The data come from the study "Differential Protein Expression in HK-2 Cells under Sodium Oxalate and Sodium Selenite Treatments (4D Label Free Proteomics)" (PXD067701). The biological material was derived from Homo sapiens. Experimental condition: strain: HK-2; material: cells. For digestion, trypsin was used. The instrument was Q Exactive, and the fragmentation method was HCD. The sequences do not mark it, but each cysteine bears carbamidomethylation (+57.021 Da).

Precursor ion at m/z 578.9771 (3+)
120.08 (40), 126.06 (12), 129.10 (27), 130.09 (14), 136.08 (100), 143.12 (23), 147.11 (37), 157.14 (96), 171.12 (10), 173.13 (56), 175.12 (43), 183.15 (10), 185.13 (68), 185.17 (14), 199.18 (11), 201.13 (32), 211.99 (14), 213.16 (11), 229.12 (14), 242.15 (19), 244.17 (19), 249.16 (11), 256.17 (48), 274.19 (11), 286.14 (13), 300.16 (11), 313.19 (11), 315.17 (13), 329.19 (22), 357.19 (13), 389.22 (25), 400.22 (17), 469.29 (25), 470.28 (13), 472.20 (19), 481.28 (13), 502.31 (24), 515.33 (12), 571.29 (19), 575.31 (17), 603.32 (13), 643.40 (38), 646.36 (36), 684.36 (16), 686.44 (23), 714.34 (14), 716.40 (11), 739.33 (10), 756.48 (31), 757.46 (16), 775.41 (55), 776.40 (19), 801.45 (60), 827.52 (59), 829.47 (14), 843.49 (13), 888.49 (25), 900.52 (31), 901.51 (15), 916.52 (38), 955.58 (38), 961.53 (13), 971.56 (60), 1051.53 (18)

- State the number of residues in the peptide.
  Peptide length = 17 residues.

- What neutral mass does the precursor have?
  That works out to 1733.909 Da: (m/z − 1.00728) × 3.

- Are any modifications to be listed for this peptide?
  Nope.

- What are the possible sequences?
  VEAGDVIYIEANSGAVK
Assignment confidence: 99%

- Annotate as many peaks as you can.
  y1 147.11, y6 575.31, y7 646.36, y8 775.41, y9 888.49, y10 1051.53, b2 229.12, b3 300.16, b4 357.19, b5 472.20, b6 571.29, b7 684.36, y1-H2O 129.10, y1-NH3 130.09, y7-NH3++ 315.17, a2 201.13, a4 329.19, imm(Y) 136.08

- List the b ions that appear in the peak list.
  b2, b3, b4, b5, b6 and b7.

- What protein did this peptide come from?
  RuvB-like 1 (RUVBL1, Q9Y265), residues 185 to 201.